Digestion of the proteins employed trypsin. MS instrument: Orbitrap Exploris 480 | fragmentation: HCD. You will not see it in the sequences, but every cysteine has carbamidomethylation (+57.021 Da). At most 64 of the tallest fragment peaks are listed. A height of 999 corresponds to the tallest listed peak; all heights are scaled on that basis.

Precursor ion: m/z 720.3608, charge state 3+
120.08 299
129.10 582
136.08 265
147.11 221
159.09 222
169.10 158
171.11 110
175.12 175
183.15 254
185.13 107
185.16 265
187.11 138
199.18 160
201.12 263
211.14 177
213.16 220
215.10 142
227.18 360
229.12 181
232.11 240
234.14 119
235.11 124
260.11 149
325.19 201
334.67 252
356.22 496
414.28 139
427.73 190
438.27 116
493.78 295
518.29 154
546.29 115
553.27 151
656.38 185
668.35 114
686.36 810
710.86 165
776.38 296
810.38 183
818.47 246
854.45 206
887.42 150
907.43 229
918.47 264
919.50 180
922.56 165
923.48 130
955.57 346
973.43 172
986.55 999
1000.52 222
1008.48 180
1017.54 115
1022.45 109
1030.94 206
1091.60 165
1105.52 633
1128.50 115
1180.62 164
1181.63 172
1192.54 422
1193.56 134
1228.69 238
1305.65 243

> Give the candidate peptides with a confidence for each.
PINITM[Oxidation]PALSPTMEEGNLSK, probability 99%

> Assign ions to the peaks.
147.11: y(1); 234.14: y(2); 518.29: y(5); 776.38: y(7); 907.43: y(8); 1008.48: y(9); 1105.52: y(10); 553.27: y(10)++; 1192.54: y(11); 1305.65: y(12); 211.14: b(2); 325.19: b(3); 438.27: b(4); 686.36: b(6); 854.45: b(8); 129.10: y(1)-H2O; 668.35: b(6)-H2O; 183.15: a(2)

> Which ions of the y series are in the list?
y1, y2, y5, y7, y8, y9, y10, y11 and y12.

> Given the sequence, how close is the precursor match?
The calculated m/z equals 720.3623; accordingly, the error equals -2.0 ppm.

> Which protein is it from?
Acetyltransferase component of pyruvate dehydrogenase complex (pdhC, Q1MH32, Rhizobium johnstonii), residues 2 to 21 (not unique: other genes encoding it, 17).